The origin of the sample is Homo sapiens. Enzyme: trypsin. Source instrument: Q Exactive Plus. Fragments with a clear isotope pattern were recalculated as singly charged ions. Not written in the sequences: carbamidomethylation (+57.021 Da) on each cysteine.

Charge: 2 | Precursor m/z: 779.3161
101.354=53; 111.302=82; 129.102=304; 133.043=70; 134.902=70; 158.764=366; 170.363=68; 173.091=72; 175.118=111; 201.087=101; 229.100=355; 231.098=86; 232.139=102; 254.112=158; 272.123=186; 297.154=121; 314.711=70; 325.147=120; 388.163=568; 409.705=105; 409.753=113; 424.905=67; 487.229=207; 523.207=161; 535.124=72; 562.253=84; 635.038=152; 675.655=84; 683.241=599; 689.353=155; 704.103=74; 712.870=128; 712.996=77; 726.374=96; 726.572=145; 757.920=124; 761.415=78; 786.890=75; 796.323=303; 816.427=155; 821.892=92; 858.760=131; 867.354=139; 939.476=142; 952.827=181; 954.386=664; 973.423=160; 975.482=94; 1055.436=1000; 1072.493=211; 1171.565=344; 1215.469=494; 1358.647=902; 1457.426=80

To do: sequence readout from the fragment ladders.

Precursor: m/z 779.3161; charge: 2+; neutral mass: 1556.618 Da.

y series, read from the C-terminus, starting from water plus a proton (19.018):
y1 175.118: +156.100 = R
y2 232.139: +57.021 = G
y4 523.207: +291.068 = a gap consistent with C(+57.02) + M
y5 683.241: +160.034 = C(+57.02)
y6 796.323: +113.082 = L/I
y7 867.354: +71.031 = A
y8 954.386: +87.032 = S
y9 1055.436: +101.050 = T
y10 1215.469: +160.033 = C(+57.02)
Gap from the last y ion to MH+: 342.16 = a gap, left open

Stepping through the b ions from the N-terminus, beginning from a proton (1.007):
b2 201.087: +200.080 = a gap consistent with A + E
b3 272.123: +71.036 = A

The complement of y 1215.469 lies 71.04 from b 272.123: A

These steps get as far as [200.080 Da]AACTSALC[291.068 Da]GR, leaving the gaps open. L = Leu or Ile.

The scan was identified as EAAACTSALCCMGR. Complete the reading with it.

Gap 200.080 -> EA (200.080)
Gap 291.068 -> C[Carbamidomethyl]M (291.071)
Its calculated mass is 1556.620 Da, and the precursor gives 1556.618.

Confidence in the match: 0.99
Annotation:
175.118	y1
232.139	y2
523.207	y4
683.241	y5
796.323	y6
867.354	y7
954.386	y8
1055.436	y9
1215.469	y10
201.087	b2
272.123	b3
254.112	b3-H2O
325.147	b4-H2O
173.091	a2
133.043	imm. C(cam)